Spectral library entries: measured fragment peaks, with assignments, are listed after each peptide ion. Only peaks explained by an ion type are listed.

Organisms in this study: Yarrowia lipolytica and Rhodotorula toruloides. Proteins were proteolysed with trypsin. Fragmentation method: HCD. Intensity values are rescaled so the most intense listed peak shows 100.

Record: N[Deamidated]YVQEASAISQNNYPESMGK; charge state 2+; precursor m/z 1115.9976
648.30 100 = y6+
1254.54 69 = y11+
1367.63 29 = y12+
1525.69 29 = y14+
846.36 18 = b8-H2O+
1596.72 17 = y15+
706.30 17 = b6+
1438.66 16 = y13+
1039.45 16 = y9+
279.10 16 = b2+
422.21 15 = y4+
1167.51 12 = y10+
977.46 12 = b9+
864.37 11 = b8+
811.37 11 = y7+
329.14 11 = QEA internal
204.13 11 = y2+
775.33 11 = b7-H2O+
506.22 10 = b4+
251.10 10 = a2+
925.41 10 = y8+
258.11 8 = QE internal
335.18 8 = y3+
635.26 7 = b5+
378.17 6 = b3+
228.13 6 = VQ internal
428.21 5 = VQEA internal
1237.52 4 = y11-NH3+
Match probability: 99%

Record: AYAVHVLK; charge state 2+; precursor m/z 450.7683
207.11 100 = a2+
666.43 89 = y6+
136.07 67 = immonium Y
235.11 32 = b2+
595.39 29 = y5+
407.24 25 = AVHV internal
147.11 24 = y1+
496.32 21 = y4+
110.07 21 = immonium H
415.25 20 = y7++
308.17 18 = AVH internal
130.09 15 = y1-NH3+
829.50 15 = y7+
129.10 12 = y1-H2O+
237.13 12 = VH internal
306.14 9 = b3+
260.20 9 = y2+
333.72 6 = y6++
641.34 6 = b6+
336.20 6 = VHV internal
Match probability: 99%

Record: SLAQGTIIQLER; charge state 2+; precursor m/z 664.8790
929.54 100 = y8+
173.13 40 = a2+
658.39 39 = y5+
1128.64 33 = y10+
201.12 33 = b2+
1057.60 30 = y9+
771.47 23 = y6+
872.52 21 = y7+
545.30 19 = y4+
520.30 18 = y9-H2O++
272.16 12 = b3+
200.10 12 = AQ internal
555.82 9 = y10-H2O++
417.25 9 = y3+
564.82 8 = y10++
911.53 8 = y8-H2O+
1040.57 7 = y9-NH3+
655.88 7 = prec-H2O++
529.30 6 = y9++
175.12 6 = y1+
304.16 6 = y2+
400.22 5 = b4+
556.31 5 = y10-NH3++
653.36 5 = b7-H2O+
1039.59 4 = y9-H2O+
1111.61 4 = y10-NH3+
383.19 3 = b4-NH3+
540.28 3 = b6-H2O+
1110.62 3 = y10-H2O+
257.12 2 = AQG internal
Match probability: 99%

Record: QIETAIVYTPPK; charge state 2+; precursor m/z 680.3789
671.38 100 = prec-H2O++
341.22 62 = y3+
1118.60 56 = y10+
704.40 33 = y6+
817.48 29 = y7+
214.15 27 = a2+
989.56 24 = y9+
888.52 24 = y8+
242.15 16 = b2+
605.33 14 = y5+
442.27 13 = y4+
526.25 10 = b5-NH3+
244.16 9 = y2+
455.21 8 = b4-NH3+
639.33 7 = b6-NH3+
525.27 7 = b5-H2O+
737.42 6 = b7-H2O+
225.12 6 = b2-NH3+
371.19 6 = b3+
638.35 6 = b6-H2O+
1001.53 6 = b9-H2O+
354.17 6 = b3-NH3+
224.14 5 = b2-H2O+
353.18 5 = b3-H2O+
1231.70 4 = y11+
900.48 4 = b8-H2O+
147.11 3 = y1+
Match probability: 99%